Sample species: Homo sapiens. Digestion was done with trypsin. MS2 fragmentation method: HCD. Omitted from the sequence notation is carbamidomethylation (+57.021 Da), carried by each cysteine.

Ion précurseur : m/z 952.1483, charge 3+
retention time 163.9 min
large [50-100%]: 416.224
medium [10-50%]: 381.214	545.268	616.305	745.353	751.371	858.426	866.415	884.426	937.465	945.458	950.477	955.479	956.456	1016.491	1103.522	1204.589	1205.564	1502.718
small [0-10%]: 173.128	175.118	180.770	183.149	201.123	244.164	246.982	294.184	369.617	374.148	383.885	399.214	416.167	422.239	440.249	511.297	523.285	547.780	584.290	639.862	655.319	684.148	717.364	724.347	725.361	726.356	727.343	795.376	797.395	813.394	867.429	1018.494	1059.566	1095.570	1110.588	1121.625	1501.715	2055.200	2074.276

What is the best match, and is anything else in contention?
ASAPLACAAAAPLTSPSITSASLEAEPSGR (0.99)

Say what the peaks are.
mz,ion
175.12,y1
416.22,y4
545.27,y5
616.31,y6
745.35,y7
858.43,y8
945.46,y9
1016.49,y10
1103.52,y11
1204.59,y12
751.37,y15^2
950.48,y19^2
440.25,b5
511.30,b6
813.39,b9
884.43,b10
955.48,b11
727.34,y7-H2O
422.24,b5-H2O
724.35,b8-H2O
795.38,b9-H2O
866.42,b10-H2O
937.47,b11-H2O
173.13,internal SI-CO
201.12,internal SI
374.15,internal ACAA